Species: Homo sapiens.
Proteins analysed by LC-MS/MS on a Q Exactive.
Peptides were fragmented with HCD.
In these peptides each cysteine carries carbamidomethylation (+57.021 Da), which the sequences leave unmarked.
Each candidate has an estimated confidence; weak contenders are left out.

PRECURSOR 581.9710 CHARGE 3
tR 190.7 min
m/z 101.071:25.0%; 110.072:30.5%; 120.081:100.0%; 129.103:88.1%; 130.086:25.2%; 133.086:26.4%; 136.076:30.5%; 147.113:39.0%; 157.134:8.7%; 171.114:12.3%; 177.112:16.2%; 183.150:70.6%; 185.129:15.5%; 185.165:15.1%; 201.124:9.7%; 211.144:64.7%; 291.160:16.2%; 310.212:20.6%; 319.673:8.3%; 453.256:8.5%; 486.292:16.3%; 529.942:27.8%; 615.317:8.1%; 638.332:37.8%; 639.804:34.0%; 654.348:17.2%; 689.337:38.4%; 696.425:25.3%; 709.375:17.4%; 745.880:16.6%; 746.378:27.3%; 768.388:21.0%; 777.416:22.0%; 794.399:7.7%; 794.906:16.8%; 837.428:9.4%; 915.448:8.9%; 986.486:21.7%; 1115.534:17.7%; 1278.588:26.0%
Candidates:
1. GVPLVYEAFNWRHGV (almost certain)
Modifications: none; Formula: C83H118N22O20; Precursor error: +1.1 ppm; Protein: Phosphoenolpyruvate carboxykinase [GTP], mitochondrial (PCK2, Q16822); Taxon: Homo sapiens
Ion assignments:
110.07  imm(H)
120.08  imm(F)
129.10  a2
136.08  imm(Y)
183.15  int PL-CO
211.14  int PL
310.21  int VPL
529.94  y13^3
639.80  y10^2
654.35  y5
689.34  y11^2
745.88  y12^2
746.38  y12^2 iso1
768.39  y6
794.40  y13^2
915.45  y7
986.49  y8
1115.53  y9
1278.59  y10